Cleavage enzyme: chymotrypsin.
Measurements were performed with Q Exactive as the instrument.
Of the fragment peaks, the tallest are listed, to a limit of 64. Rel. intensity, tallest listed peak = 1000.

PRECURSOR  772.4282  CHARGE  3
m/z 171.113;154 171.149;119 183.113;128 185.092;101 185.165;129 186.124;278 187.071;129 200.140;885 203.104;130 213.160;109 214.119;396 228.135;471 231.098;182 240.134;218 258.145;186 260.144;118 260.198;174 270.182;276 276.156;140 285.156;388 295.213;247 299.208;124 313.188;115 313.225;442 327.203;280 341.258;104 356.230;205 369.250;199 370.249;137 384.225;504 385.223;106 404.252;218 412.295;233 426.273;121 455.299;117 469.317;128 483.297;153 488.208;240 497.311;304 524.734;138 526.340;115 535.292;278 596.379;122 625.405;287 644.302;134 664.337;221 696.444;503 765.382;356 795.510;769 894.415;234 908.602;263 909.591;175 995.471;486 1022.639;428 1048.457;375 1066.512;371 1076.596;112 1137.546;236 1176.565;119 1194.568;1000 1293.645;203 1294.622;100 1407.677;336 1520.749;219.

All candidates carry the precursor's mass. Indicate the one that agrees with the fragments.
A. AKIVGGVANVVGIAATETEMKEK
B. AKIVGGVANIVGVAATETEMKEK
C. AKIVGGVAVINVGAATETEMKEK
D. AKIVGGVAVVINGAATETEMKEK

Pick C, AKIVGGVAVINVGAATETEMKEK. Tally of matched b and y ions: 16 for A, 18 for B, 23 for C and 19 for D.

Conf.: 0.99
Fragment matches: {"171.113": "int VA", "183.113": "b2-NH3", "185.165": "int IV-CO", "186.124": "int NV-CO", "200.140": "b2", "203.104": "int TE-CO", "213.160": "int IV", "214.119": "int NV", "228.135": "int IN", "231.098": "int TE", "258.145": "y2-H2O", "260.144": "int MK", "270.182": "int IVG", "276.156": "y2", "285.156": "int GGVA", "295.213": "b3-H2O", "313.188": "int VGGV", "313.225": "b3", "327.203": "int VIN", "341.258": "int KIV", "384.225": "int INVG", "404.252": "y3", "412.295": "b4", "426.273": "int VINV", "469.317": "b5", "526.340": "b6", "535.292": "y4", "625.405": "b7", "664.337": "y5", "696.444": "b8", "765.382": "y6", "795.510": "b9", "894.415": "y7", "908.602": "b10", "995.471": "y8", "1022.639": "b11", "1066.512": "y9", "1137.546": "y10", "1176.565": "y11-H2O", "1194.568": "y11", "1293.645": "y12", "1407.677": "y13", "1520.749": "y14"}